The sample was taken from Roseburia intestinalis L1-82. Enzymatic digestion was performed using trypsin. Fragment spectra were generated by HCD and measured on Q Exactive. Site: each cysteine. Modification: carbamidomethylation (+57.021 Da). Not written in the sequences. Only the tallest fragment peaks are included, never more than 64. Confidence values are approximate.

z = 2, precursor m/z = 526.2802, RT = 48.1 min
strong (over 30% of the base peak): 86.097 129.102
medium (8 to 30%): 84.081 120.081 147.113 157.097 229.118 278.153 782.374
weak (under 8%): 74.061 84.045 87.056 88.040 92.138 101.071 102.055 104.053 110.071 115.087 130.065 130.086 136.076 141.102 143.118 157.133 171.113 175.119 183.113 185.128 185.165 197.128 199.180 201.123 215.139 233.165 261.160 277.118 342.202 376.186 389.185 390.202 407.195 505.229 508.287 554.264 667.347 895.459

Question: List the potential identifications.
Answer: GVIDLFEMK, firm

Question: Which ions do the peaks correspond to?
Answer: Imm-E-H2O 84.045 | Imm-K-NH3 84.081 | Imm-L/I 86.097 | Imm-D 88.040 | Imm-E 102.055 | Imm-M 104.053 | Imm-F 120.081 | a2 129.102 | y1-NH3 130.086 | y1 147.113 | b2 157.097 | ID-CO internal 201.123 | ID internal 229.118 | LF-CO internal 233.165 | LF internal 261.160 | FE internal 277.118 | y2 278.153 | IDL internal 342.202 | DLF internal 376.186 | y3-H2O 389.185 | LFE internal 390.202 | y3 407.195 | DLFE internal 505.229 | y4 554.264 | y5 667.347 | y6 782.374 | y7 895.459